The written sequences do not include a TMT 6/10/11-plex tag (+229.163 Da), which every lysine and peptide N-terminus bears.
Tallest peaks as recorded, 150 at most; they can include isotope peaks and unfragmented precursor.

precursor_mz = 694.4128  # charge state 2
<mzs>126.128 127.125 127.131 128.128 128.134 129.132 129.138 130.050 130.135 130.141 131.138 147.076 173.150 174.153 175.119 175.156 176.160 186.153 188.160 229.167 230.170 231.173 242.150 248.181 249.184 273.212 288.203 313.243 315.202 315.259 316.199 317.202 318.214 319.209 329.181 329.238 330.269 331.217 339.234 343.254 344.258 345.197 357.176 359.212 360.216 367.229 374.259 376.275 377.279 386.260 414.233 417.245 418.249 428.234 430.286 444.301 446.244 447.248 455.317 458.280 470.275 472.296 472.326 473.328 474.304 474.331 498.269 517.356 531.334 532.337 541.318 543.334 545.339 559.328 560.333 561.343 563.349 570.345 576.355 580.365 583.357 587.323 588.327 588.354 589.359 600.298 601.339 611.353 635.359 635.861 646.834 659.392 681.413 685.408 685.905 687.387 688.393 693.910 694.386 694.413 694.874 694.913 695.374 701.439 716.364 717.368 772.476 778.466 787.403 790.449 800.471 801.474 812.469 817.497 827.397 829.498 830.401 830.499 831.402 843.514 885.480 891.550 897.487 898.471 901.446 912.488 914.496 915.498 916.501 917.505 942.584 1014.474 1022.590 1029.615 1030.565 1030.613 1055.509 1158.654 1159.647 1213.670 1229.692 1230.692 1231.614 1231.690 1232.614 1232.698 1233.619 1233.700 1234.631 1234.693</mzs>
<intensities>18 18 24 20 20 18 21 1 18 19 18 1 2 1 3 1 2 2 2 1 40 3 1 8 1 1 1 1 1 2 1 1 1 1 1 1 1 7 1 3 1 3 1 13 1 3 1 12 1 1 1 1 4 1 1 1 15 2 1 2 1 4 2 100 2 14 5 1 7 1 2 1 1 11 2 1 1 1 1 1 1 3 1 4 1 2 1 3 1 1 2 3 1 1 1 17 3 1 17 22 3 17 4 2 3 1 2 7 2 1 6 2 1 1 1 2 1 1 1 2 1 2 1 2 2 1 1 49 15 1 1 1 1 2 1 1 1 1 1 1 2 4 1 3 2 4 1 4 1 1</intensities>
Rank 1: ESIQLDPK 99%
Modifications: only the fixed ones | Chemical formula: C56[13C]8H108N12[15N]2O19 | Intensity explained: 77% | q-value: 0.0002 | Species: Drosophila melanogaster | Precursor neutral mass: 1386.811 Da | Residues the ladder does not order: none
Fragment matches: 126.128 [reporter ion]; 127.125 [reporter ion]; 127.131 [reporter ion]; 128.128 [reporter ion]; 128.134 [reporter ion]; 129.132 [reporter ion]; 129.138 [reporter ion]; 130.135 [reporter ion]; 130.141 [reporter ion]; 131.138 [reporter ion]; 230.170 [tag ion]; 231.173 [tag ion M+1]; 242.150 [internal-IQ]; 329.181 [internal-SIQ]; 331.217 [a1]; 357.176 [internal-QLD]; 359.212 [b1]; 360.216 [b1 M+1]; 376.275 [y1]; 377.279 [y1 M+1]; 418.249 [a2]; 428.234 [b2-H2O]; 446.244 [b2]; 447.248 [b2 M+1]; 455.317 [y2-H2O]; 473.328 [y2]; 474.331 [y2 M+1]; 531.334 [a3]; 532.337 [a3 M+1]; 541.318 [b3-H2O]; 559.328 [b3]; 560.333 [b3 M+1]; 570.345 [y3-H2O]; 588.354 [y3]; 589.359 [y3 M+1]; 659.392 [a4]; 685.408 [prec-H2O^2]; 685.905 [prec-H2O^2 M+1]; 687.387 [b4]; 688.393 [b4 M+1]; 694.413 [prec^2]; 694.913 [prec^2 M+1]; 701.439 [y4]; 772.476 [a5]; 800.471 [b5]; 801.474 [b5 M+1]; 812.469 [y5-NH3]; 829.498 [y5]; 830.499 [y5 M+1]; 897.487 [b6-H2O]; 898.471 [b6-NH3]; 915.498 [b6]; 916.501 [b6 M+1]; 917.505 [b6 M+2]; 942.584 [y6]; 1029.615 [y7]; 1030.613 [y7 M+1]
Likely interfering peptide: HMLPTGFK [z=2] - 498.269 [b2]; 580.365 [y3]; 611.353 [b3]; 681.413 [y4]; 778.466 [y5]; 891.550 [y6]; 1022.590 [y7]

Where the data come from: The sample was sourced from Drosophila melanogaster. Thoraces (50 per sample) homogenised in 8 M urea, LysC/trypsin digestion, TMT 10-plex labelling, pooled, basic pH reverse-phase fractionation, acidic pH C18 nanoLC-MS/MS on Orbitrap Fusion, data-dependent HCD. Conditions of this sample: run type: fraction series; strain: w1118; material: thorax (skeletal muscle), male; mixed conditions: age 1 week and 8 weeks; fraction: 11. The protease here was trypsin. Instrument and fragmentation method: Orbitrap Fusion, HCD.